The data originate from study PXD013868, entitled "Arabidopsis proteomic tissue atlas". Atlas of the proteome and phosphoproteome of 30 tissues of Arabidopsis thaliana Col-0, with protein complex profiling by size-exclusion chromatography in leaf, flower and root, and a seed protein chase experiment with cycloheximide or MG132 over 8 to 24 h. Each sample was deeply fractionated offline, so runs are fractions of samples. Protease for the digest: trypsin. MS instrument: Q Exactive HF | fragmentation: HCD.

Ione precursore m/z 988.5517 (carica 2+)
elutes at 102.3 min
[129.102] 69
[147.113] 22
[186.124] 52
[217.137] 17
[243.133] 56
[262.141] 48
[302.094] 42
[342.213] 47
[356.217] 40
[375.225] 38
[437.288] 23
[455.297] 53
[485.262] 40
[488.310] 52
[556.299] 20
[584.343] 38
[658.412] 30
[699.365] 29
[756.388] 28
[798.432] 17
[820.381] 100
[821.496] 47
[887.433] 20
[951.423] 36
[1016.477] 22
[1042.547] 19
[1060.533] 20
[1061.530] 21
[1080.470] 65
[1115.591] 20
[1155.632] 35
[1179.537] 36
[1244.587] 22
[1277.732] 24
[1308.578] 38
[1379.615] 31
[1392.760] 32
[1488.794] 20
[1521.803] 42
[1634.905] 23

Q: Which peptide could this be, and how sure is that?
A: VGGKLEDTELIYGILIDK
Estimated confidence: near certain

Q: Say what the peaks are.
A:
129.102  a2
147.113  y1
186.124  a3
262.141  y2
342.213  b4
375.225  y3
437.288  b5-H2O
455.297  b5
488.310  y4
584.343  b6
658.412  y6
699.365  b7
1042.547  b10
1155.632  b11
1277.732  y11
1392.760  y12
1488.794  b14
1521.803  y13
1634.905  y14
Likely co-fragmented peptide: LELELAEVEMPGLM[+15.9949]AC[+57.0215]R (2+), giving b2 243.133, b3 356.217, b4 485.262, y7 820.381, y8 951.423, y9 1080.470, y10 1179.537, y11 1308.578, y12 1379.615